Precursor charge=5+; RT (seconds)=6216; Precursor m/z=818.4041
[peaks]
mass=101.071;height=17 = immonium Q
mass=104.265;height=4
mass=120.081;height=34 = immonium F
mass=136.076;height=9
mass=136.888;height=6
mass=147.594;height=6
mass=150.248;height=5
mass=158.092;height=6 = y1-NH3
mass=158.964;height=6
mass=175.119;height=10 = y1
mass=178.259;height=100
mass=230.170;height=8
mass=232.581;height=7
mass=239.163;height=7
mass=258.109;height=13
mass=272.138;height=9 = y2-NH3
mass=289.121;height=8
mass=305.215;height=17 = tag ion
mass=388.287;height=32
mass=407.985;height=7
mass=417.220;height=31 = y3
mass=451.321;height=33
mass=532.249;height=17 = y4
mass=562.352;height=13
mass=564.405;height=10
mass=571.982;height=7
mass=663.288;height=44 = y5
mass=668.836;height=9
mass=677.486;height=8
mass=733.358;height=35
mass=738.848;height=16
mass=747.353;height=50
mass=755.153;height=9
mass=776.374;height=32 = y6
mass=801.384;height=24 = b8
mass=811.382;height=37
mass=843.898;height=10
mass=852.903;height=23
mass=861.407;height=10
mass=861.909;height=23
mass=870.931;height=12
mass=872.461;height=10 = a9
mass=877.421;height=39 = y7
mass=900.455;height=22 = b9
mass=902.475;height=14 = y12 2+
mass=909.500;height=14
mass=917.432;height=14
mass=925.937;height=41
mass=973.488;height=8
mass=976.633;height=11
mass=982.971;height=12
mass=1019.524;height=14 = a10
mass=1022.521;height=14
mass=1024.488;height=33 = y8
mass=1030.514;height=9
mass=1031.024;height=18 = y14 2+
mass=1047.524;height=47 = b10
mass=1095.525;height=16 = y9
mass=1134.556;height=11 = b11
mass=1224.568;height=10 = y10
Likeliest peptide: RIEGGSSNVFSM(+15.99)FEQTQIQEFK(+304.21)EAFTIMDQNR
Confidence: 0.90
Alternatives: none found
Modifications: oxidation on M12 and a TMTpro tag on K22
Molecular formula: C171[13C]7H276N46[15N]2O58S2
Theoretical neutral mass: 4086.9740 Da
Explained intensity: 42%
Protein: Myosin regulatory light chain 2, ventricular/cardiac muscle isoform (Myl2, P51667)
Location: 9-40
Stretches of unproven order: R1-N8, M12-I18, Q19-E20, F21-K22, Q30-N31

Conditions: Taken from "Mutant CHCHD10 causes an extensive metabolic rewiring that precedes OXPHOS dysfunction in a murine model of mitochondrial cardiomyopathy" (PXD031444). The sample under study is from Mus musculus. Recorded for this sample: material: heart. The digestion used trypsin. MS instrument: Orbitrap Fusion Lumos | fragmentation: HCD.